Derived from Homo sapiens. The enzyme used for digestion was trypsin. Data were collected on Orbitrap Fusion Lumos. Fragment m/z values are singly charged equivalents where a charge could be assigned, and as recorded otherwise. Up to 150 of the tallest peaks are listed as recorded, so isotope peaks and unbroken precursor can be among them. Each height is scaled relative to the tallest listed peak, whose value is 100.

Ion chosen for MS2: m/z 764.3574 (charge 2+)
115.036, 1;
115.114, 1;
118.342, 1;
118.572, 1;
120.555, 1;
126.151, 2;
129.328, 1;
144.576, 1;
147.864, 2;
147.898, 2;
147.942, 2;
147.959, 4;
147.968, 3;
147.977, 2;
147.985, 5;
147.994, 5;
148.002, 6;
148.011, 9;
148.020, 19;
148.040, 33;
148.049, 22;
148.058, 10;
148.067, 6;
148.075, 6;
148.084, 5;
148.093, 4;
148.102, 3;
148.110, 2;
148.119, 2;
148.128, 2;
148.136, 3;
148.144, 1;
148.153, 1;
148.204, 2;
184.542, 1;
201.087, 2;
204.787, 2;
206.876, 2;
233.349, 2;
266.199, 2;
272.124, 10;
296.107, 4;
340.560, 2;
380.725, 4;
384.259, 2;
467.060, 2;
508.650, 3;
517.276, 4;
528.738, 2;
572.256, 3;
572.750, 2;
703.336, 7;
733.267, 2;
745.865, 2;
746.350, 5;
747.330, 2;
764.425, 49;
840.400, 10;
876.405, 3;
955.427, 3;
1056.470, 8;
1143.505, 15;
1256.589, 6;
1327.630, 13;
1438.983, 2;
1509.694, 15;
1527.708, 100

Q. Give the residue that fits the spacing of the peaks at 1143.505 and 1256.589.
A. Between the peaks lies a gap of 113.084, matching leucine or isoleucine (L/I), for which the residue mass is 113.084.

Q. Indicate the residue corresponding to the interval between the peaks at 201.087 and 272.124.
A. Observed difference: 71.037. Matching residue: alanine (A). Residue mass: 71.037.

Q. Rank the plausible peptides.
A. AEALSTDHGEGFQR[Label:13C(6)15N(4)], 99%

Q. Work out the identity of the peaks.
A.
* 201.087 = b(2)
* 272.124 = b(3)
* 517.276 = y(4)
* 528.738 = y(9)++
* 572.256 = y(10)++
* 703.336 = y(6)
* 840.400 = y(7)
* 955.427 = y(8)
* 1056.470 = y(9)
* 1143.505 = y(10)
* 1256.589 = y(11)
* 1327.630 = y(12)
* 1527.708 = precursor

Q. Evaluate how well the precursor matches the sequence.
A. m/z calculated: 764.3567. Resulting error: +0.9 ppm.

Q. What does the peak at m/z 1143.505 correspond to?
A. The signal at m/z 1143.505 is annotated y(10): the last 10 residues (STDHGEGFQR), charge 1+.